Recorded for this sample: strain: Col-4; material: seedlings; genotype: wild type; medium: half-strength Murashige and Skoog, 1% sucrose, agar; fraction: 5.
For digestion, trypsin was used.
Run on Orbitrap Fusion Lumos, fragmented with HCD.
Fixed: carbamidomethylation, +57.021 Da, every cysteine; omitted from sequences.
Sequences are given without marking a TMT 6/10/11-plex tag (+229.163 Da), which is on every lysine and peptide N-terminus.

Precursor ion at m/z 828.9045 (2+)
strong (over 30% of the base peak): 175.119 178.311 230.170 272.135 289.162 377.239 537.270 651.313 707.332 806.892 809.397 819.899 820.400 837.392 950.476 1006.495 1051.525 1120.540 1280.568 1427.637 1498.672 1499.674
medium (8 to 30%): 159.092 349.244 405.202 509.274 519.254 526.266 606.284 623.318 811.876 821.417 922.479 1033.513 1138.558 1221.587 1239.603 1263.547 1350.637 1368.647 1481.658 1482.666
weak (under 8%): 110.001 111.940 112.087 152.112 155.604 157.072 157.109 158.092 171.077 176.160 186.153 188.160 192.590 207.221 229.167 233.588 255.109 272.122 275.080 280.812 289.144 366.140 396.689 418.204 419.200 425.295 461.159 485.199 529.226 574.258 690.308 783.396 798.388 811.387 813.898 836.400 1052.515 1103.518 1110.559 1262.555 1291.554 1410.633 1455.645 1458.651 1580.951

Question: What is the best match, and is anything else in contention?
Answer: FCNWITSTENR
Reliability: 0.99

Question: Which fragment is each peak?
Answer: 175.119: y1; 289.162: y2; 418.204: y3; 519.254: y4; 606.284: y5; 707.332: y6; 1006.495: y8; 1120.540: y9; 1280.568: y10; 377.239: b1; 537.270: b2; 651.313: b3; 837.392: b4; 950.476: b5; 1051.525: b6; 1138.558: b7; 1239.603: b8; 1368.647: b9; 157.109: y1-H2O; 158.092: y1-NH3; 272.135: y2-NH3; 690.308: y6-NH3; 1103.518: y9-NH3; 1262.555: y10-H2O; 1263.547: y10-NH3; 1033.513: b6-H2O; 1221.587: b8-H2O; 1350.637: b9-H2O; 349.244: a1; 509.274: a2; 623.318: a3; 809.397: a4; 922.479: a5; 1110.559: a7; 819.899: precursor-H2O^2; 275.080: int(CN); 461.159: int(CNW); 112.087: imm(R-NH3); 159.092: imm(W); 230.170: cleaved tag

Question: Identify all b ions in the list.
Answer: b1, b2, b3, b4, b5, b6, b7, b8 and b9.

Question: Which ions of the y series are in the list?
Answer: y1, y2, y3, y4, y5, y6, y8, y9 and y10.

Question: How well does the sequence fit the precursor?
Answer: Taking 828.9037 as the calculated m/z, the error equals +0.9 ppm.